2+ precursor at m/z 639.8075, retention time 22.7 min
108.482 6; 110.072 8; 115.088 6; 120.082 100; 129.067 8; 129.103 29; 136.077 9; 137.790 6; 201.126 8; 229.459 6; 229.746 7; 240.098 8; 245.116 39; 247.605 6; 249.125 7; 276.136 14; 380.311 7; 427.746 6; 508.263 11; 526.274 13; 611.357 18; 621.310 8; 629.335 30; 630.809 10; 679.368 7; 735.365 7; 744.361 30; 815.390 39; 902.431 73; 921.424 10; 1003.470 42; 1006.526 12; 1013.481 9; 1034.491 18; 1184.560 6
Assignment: AGFTSADDRLPE
ID confidence: secure
Modifications: none | Molecular formula: C54H83N15O21 | Calculated mass: 1277.5888 Da | Explained intensity: 67% | Backbone bonds with an ion: 8 of 11 | Termini: one end was not made by the enzyme
Fragment assignments:
F immonium 120.082
y8 902.431
y9 1003.470
y2 245.116
y7 815.390
y5 629.335
y6 744.361
b10 1034.491
b3 276.136
precursor-H2O 2+ 630.809
b9 921.424
b2 129.067
int(FT) 249.125

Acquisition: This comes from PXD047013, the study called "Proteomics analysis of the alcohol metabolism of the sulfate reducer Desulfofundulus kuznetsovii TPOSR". This sample is of Desulfofundulus sp. TPOSR origin. Recorded for this sample: strain: TPOSR (DSM 110707); genome: GCF_011393055.1; material: cells; treatment: methanol (20 mM) as electron donor; time: mid-exponential phase. Digestion of the proteins employed trypsin. How were the spectra acquired? On Orbitrap Exploris 480, using HCD.